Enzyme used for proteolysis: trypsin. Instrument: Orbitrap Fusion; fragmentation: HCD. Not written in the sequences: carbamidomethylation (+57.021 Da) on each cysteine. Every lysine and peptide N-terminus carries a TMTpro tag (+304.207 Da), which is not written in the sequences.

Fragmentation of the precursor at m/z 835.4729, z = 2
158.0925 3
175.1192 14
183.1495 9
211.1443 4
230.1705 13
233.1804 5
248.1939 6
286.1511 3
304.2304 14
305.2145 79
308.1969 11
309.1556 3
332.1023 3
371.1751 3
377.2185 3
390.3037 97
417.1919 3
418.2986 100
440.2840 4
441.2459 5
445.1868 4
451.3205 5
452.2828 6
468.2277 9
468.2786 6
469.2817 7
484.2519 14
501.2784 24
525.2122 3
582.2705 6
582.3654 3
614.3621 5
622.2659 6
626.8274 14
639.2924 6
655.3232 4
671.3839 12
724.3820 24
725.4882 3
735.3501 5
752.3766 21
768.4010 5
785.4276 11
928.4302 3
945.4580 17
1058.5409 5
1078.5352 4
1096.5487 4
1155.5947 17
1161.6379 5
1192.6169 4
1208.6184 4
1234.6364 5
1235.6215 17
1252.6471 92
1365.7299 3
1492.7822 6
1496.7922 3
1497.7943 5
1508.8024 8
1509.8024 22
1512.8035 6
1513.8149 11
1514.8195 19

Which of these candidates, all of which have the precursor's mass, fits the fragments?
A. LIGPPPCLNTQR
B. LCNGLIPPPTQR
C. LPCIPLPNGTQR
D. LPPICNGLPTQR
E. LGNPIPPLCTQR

The answer is D. Ion types: b and y; matched: 4 for A, 5 for B, 6 for C, 12 for D and 4 for E.

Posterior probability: 0.99
Marked peaks: y(1)+ at 175.1192, y(4)+ at 501.2784, y(5)+ at 614.3621, y(6)+ at 671.3839, y(7)+ at 785.4276, y(8)+ at 945.4580, y(9)+ at 1058.5409, y(10)+ at 1155.5947, y(11)+ at 1252.6471, y(11)++ at 626.8274, b(1)+ at 418.2986, b(4)+ at 725.4882, y(1)-NH3+ at 158.0925, y(2)-NH3+ at 286.1511, y(4)-NH3+ at 484.2519, y(7)-NH3+ at 768.4010, y(8)-NH3+ at 928.4302, y(11)-H2O+ at 1234.6364, y(11)-NH3+ at 1235.6215, a(1)+ at 390.3037, int PI-CO at 183.1495, int PI at 211.1443, int PPI at 308.1969, int CNG at 332.1023, int PIC at 371.1751, int ICNG at 445.1868, int PPIC at 468.2277, int PPICN at 582.2705, int PPICNG at 639.2924, int PICNGL at 655.3232, whole tag at 305.2145